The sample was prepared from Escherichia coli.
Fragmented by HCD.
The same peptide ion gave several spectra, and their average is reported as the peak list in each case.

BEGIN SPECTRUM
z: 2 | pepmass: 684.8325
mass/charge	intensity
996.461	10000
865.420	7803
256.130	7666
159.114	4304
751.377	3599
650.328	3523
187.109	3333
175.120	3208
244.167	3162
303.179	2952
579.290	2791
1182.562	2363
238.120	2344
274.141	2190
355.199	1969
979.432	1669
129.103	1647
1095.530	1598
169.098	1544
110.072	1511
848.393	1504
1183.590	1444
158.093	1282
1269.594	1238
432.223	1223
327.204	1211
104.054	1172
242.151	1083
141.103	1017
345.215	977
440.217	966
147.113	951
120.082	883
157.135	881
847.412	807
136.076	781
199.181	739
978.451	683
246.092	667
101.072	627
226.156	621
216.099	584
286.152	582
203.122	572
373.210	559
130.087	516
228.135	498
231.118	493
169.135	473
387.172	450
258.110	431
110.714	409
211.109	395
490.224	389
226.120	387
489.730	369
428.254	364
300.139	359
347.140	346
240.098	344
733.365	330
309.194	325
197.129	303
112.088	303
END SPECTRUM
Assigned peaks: 175.12 -> y(1), 303.18 -> y(2), 432.22 -> y(3), 579.29 -> y(4), 650.33 -> y(5), 751.38 -> y(6), 865.42 -> y(7), 996.46 -> y(8), 1095.53 -> y(9), 1182.56 -> y(10), 1269.59 -> y(11), 187.11 -> b(2), 274.14 -> b(3), 373.21 -> b(4), 158.09 -> y(1)-NH3, 286.15 -> y(2)-NH3, 733.37 -> y(6)-H2O, 847.41 -> y(7)-H2O, 848.39 -> y(7)-NH3, 978.45 -> y(8)-H2O, 979.43 -> y(8)-NH3, 489.73 -> y(8)-H2O²⁺, 490.22 -> y(8)-NH3²⁺, 169.10 -> b(2)-H2O, 256.13 -> b(3)-H2O, 355.20 -> b(4)-H2O, 159.11 -> a(2), 345.22 -> a(4), 203.12 -> internal VM-CO, 216.10 -> internal NT, 231.12 -> internal VM, 240.10 -> internal EQ-H2O, 246.09 -> internal MN, 258.11 -> internal EQ, 347.14 -> internal MNT, 101.07 -> imm. Q, 104.05 -> imm. M, 112.09 -> imm. R-NH3, 120.08 -> imm. F
Candidate peptides:
#1 VSSVMNTAFEQR	0.99
Formula: C57H93N17O20S
Calculated mass: 1367.6503 Da
Matched intensity: 77%
Backbone bonds with an ion: 11 of 11